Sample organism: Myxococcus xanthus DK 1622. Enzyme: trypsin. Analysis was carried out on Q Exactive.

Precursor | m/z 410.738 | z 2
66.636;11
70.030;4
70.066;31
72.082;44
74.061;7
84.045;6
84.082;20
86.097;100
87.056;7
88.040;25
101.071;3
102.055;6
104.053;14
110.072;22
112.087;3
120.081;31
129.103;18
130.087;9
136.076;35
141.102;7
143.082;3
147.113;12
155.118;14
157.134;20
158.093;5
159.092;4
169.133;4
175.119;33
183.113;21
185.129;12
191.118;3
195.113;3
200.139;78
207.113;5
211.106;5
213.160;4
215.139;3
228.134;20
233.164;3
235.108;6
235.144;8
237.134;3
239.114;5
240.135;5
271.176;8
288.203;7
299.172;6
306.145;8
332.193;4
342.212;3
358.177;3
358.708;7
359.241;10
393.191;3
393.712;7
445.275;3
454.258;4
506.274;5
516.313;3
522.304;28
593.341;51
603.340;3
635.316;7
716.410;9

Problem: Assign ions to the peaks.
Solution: {"y1 +R": 175.119, "y2 +L": 288.203, "y3 +A": 359.241, "y4 +Y": 522.304, "y5 +A": 593.341, "b2 +NL": 228.134, "b3 +A": 299.172, "y1-NH3": 158.093, "y3-NH3": 342.212, "b2-NH3": 211.106, "a1": 87.056, "a2": 200.139, "a3": 271.176, "int(LA-CO)": 157.134, "int(LA)": 185.129, "int(AY-CO)": 207.113, "int(AY)": 235.108, "int(AYA)": 306.145, "imm L/I": 86.097, "imm R-NH3": 112.087, "imm Y": 136.076}

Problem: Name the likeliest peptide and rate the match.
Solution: NLAYALR (99%)

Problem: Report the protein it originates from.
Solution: Phenylalanine--tRNA ligase beta subunit (pheT, Q1D6D9), residues 775 to 781.